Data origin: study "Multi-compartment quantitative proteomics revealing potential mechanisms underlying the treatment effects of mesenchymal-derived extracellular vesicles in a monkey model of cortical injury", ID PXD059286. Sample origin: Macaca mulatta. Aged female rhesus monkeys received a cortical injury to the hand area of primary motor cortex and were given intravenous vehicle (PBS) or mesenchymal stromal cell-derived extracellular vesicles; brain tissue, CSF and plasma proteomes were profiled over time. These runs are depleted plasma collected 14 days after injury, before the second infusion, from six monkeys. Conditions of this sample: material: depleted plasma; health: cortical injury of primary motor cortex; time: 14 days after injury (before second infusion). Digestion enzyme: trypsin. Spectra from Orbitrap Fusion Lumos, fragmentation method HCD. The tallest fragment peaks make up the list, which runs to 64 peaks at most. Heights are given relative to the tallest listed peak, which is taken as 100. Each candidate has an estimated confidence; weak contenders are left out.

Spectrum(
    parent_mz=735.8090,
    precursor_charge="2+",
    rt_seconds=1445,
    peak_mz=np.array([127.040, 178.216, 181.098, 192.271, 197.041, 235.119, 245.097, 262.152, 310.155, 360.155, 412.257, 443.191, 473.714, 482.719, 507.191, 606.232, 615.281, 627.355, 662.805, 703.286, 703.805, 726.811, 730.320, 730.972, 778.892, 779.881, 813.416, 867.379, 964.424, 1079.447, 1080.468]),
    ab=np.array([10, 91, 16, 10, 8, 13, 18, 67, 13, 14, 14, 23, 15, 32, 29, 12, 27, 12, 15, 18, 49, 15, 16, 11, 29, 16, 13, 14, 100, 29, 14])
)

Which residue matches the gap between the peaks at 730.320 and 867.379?
Subtraction gives 137.059, which matches the residue mass of histidine (H) (137.059).

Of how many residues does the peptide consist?
Peptide length = 12 residues.

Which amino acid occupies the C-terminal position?
The residue is arginine (R).

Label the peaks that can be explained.
y8 at 964.424, y2 at 262.152, y8++ at 482.719, b4 at 507.191, y9 at 1079.447, y5 at 615.281, int(PHDTHD) at 703.286, b2 at 245.097, y6 at 730.320, b2-CH4SO at 181.098, y8-H2O++ at 473.714, prec-H2O++ at 726.811, y7 at 867.379, y3-NH3 at 360.155, int(PH) at 235.119

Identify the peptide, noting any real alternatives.
M(ox)PFDPHDTHDSR (0.99)

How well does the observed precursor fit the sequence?
The calculated m/z equals 735.8070; accordingly, the error equals +2.8 ppm.

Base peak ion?
m/z 964.424 is identified as y8, representing the last 8 residues (PHDTHDSR), charge 1+.

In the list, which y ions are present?
y2, y5, y6, y7, y8 and y9.

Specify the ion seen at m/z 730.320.
m/z 730.320 is assigned as y6, that is, the last 6 residues (DTHDSR), charge 1+.